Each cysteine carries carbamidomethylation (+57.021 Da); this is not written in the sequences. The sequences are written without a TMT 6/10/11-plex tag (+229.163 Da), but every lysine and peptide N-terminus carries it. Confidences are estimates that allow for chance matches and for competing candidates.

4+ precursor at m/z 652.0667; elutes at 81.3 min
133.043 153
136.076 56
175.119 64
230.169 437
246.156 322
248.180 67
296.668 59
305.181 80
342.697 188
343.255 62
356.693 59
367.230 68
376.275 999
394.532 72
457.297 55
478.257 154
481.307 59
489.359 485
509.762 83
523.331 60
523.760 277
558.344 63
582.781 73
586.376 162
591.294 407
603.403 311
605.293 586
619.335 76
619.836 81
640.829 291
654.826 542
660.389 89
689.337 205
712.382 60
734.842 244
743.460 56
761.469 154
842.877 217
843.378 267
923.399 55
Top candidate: HRHPECYVCTDCGTNLK
How sure: 0.99
Next best: none found
Elemental formula: C103[13C]8H175N31[15N]2O33S3
Share of listed intensity explained: 67%
Cleavages seen: 12 of 16
Taxon: Homo sapiens
Measured neutral mass: 2604.238 Da
Fragment ions:
133.043 153 immonium C(cam)
136.076 56 immonium Y
175.119 64 unassigned
230.169 437 whole tag
246.156 322 unassigned
248.180 67 unassigned
296.668 59 unassigned
305.181 80 unassigned
342.697 188 unassigned
343.255 62 unassigned
356.693 59 unassigned
367.230 68 b1
376.275 999 y1
394.532 72 unassigned
457.297 55 unassigned
478.257 154 unassigned
481.307 59 unassigned
489.359 485 y2
509.762 83 y7-H2O++
523.331 60 b2
523.760 277 b6++
558.344 63 unassigned
582.781 73 unassigned
586.376 162 y3-NH3
591.294 407 unassigned
603.403 311 y3
605.293 586 b7++
619.335 76 unassigned
619.836 81 unassigned
640.829 291 unassigned
654.826 542 b8++
660.389 89 b3
689.337 205 unassigned
712.382 60 unassigned
734.842 244 b9++
743.460 56 y5-H2O
761.469 154 y5
842.877 217 b11++
843.378 267 b11++ iso1
923.399 55 unassigned

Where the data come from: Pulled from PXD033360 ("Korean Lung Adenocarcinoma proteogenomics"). In terms of species, the sample is from Homo sapiens. Recorded for this sample: material: lung tissue; clinical group: never-smoker lung adenocarcinoma without EGFR or ALK alteration; extract: tryptic peptides, high-pH reversed-phase fraction, global proteome; fraction: 5. Protease used: trypsin. Measured on Q Exactive (HCD).